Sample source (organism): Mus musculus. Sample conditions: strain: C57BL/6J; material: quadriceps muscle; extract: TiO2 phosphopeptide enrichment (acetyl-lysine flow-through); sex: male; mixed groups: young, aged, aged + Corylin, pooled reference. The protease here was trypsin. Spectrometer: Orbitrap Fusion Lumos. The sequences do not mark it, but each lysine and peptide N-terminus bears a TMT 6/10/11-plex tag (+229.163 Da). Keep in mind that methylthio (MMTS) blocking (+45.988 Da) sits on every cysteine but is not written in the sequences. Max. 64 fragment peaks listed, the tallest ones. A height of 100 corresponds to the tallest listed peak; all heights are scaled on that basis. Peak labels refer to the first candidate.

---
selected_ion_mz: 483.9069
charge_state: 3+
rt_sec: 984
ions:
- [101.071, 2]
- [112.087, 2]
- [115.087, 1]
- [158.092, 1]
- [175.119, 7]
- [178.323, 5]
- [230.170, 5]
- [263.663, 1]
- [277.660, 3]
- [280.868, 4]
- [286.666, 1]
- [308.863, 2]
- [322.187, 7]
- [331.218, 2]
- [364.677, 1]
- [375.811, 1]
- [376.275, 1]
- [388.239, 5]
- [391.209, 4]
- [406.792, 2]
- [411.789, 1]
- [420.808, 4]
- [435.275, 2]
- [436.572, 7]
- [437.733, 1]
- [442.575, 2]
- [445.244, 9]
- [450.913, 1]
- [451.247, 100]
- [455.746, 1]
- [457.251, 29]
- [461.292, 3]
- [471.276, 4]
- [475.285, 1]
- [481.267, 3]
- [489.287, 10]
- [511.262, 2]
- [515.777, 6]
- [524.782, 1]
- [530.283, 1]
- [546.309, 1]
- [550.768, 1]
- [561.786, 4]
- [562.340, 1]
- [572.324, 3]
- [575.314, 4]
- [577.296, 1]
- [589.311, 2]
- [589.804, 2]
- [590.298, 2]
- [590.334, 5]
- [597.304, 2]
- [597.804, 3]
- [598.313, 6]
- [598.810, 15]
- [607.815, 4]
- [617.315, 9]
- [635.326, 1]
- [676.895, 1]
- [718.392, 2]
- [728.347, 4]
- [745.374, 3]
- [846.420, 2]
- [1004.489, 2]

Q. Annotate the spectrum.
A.
175.119 y1
322.187 y2
331.218 b1
388.239 b2
489.287 b3
590.334 b4
718.392 b5
481.267 b7++
158.092 y1-NH3
391.209 y3-H3PO4
511.262 y9-H3PO4++
471.276 b3-H2O
572.324 b4-H2O
515.777 b8-H3PO4++
589.311 b9-H3PO4++
461.292 a3
562.340 a4
451.247 p-H3PO4+++
101.071 Q immonium
112.087 R-NH3 immonium
230.170 cleaved tag

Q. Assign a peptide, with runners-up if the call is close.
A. TGTTQSRS(ph)FR
Estimated confidence: 95%

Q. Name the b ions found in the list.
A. b1, b2, b3, b4, b5 and b7.

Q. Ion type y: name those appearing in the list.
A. y1 and y2.